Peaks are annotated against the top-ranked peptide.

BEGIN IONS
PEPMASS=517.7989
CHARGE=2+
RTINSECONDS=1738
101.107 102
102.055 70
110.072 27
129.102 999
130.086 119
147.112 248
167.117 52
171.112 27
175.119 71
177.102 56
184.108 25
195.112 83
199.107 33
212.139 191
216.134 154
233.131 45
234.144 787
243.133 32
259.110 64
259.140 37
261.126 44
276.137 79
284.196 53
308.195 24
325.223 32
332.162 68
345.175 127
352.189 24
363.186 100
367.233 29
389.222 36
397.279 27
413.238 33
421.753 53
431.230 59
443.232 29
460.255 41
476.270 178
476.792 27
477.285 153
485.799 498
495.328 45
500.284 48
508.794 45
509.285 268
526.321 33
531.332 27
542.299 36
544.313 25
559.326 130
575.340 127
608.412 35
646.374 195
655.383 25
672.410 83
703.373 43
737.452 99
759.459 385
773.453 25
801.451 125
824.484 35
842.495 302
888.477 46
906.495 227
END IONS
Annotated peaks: 147.112 = y1 | 234.144 = y2 | 363.186 = y3 | 476.270 = y4 | 575.340 = y5 | 646.374 = y6 | 759.459 = y7 | 906.495 = y8 | 276.137 = b2 | 389.222 = b3 | 460.255 = b4 | 559.326 = b5 | 672.410 = b6 | 801.451 = b7 | 888.477 = b8 | 129.102 = y1-18 | 130.086 = y1-17 | 216.134 = y2-18 | 345.175 = y3-18 | 842.495 = y8-64 | 212.139 = b2-64 | 259.110 = b2-17 | 325.223 = b3-64 | 443.232 = b4-17 | 495.328 = b5-64 | 542.299 = b5-17 | 608.412 = b6-64 | 655.383 = b6-17 | 737.452 = b7-64 | 824.484 = b8-64 | 101.107 = a1 | 531.332 = a5 | 773.453 = a7 | 485.799 = parent-64(2+) | 508.794 = parent-18(2+) | 509.285 = parent-17(2+) | 171.112 = internal AV | 233.131 = internal M[+15.9949]L-28 | 243.133 = internal LE | 261.126 = internal M[+15.9949]L | 284.196 = internal LAV | 332.162 = internal M[+15.9949]LA | 397.279 = internal LAVL | 413.238 = internal AVLE | 431.230 = internal M[+15.9949]LAV | 102.055 = immonium E
Candidate peptides: {"KM[+15.9949]LAVLESK": "near certain"}
Mods: oxidation on M2
Calculated mass: 1033.5842 Da
Mass error: -0.9 ppm
Intensity explained: 89%
Bond coverage: 8 of 8
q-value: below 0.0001
Neutral mass: 1033.583 Da
Order taken from the database: none

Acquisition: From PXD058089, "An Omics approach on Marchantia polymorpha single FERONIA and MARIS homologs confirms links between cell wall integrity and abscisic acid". The sample was taken from Marchantia polymorpha. The sample: run type: fraction series; material: thallus with rhizoids; pooled conditions: Tak-1, Tak-2, Mpfer-1, Mpmri-1; extract: strong cation exchange fractionation; fraction: SCX fraction 8. Cleavage enzyme: trypsin. Mass spectrometer: Q Exactive Plus. Fragmentation method: HCD.